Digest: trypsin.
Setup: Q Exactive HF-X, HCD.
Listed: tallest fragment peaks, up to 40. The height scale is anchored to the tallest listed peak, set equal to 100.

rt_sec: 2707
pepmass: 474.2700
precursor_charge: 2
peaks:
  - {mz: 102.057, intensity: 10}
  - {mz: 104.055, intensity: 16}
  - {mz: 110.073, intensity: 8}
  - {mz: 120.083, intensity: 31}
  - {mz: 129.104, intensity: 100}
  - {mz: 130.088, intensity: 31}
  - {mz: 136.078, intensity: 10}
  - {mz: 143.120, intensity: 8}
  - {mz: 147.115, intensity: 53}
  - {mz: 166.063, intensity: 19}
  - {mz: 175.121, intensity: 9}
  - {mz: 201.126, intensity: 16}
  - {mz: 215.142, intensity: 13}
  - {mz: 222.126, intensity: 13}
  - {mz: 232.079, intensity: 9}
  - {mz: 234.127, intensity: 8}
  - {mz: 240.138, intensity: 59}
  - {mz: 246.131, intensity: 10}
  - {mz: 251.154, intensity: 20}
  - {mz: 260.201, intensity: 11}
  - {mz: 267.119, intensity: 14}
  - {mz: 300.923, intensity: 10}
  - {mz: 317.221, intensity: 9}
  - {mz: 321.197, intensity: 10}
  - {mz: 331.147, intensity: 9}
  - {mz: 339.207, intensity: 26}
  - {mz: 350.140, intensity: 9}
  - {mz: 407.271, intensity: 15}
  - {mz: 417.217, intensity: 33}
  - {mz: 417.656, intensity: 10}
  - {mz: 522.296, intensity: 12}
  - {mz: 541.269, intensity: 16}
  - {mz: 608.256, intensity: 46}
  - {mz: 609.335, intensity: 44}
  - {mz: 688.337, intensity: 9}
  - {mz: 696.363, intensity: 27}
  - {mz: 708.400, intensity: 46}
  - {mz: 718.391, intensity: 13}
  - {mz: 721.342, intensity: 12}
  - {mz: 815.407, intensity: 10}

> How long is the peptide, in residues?
Residues: 8.

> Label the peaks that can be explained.
m/z 120.083: F immonium
m/z 129.104: y1-H2O
m/z 130.088: y1-NH3
m/z 147.115: y1
m/z 222.126: b2-H2O
m/z 240.138: b2
m/z 260.201: y2
m/z 321.197: b3-H2O
m/z 339.207: b3
m/z 350.140: int SDF
m/z 407.271: y3
m/z 522.296: y4
m/z 541.269: b5
m/z 609.335: y5
m/z 688.337: b6
m/z 708.400: y6

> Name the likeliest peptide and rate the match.
1. [Gln->pyro-Glu]-QKVSDFLK | 99%

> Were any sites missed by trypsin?
n = 1; after K2.

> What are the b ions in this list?
b2, b3, b5 and b6.

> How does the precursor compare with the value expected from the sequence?
The expected m/z is 474.2635, making the error +13.8 ppm.

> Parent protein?
Pyruvate dehydrogenase E1 component subunit alpha (pdhA, A0A2R8A0V9, Carnobacterium divergens), residues 340 to 347; number of other genes with the same peptide: 1.